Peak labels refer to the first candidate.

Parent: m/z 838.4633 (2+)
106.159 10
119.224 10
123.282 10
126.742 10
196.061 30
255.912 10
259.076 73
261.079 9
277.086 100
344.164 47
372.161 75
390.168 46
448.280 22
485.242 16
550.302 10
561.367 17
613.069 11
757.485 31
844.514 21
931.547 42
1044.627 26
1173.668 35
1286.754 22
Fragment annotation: 259.08 [b2-H2O] | 277.09 [b2] | 372.16 [b3-H2O] | 390.17 [b3] | 448.28 [y4] | 485.24 [b4-H2O] | 561.37 [y5] | 757.49 [y7] | 844.51 [y8] | 931.55 [y9] | 1044.63 [y10] | 1173.67 [y11] | 1286.75 [y12]
First choice: EM[Oxidation]ILELSSPVITLSK
Probability: 99%
Alternatives: none
Calculated mass: 1674.9114 Da; Mass error: +0.4 ppm; Intensity explained: 77%; Bonds covered: 9 of 14; Protein: RsbT co-antagonist protein RsbRB (rsbRB, O34860); Position in protein: 159-173; Species: Bacillus subtilis

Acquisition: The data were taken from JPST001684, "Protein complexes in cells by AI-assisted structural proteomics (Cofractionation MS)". The sample originates from Bacillus subtilis subsp. subtilis str. 168. The sample: strain: 168. The proteins had been digested by trypsin. Acquisition instrument: Q Exactive.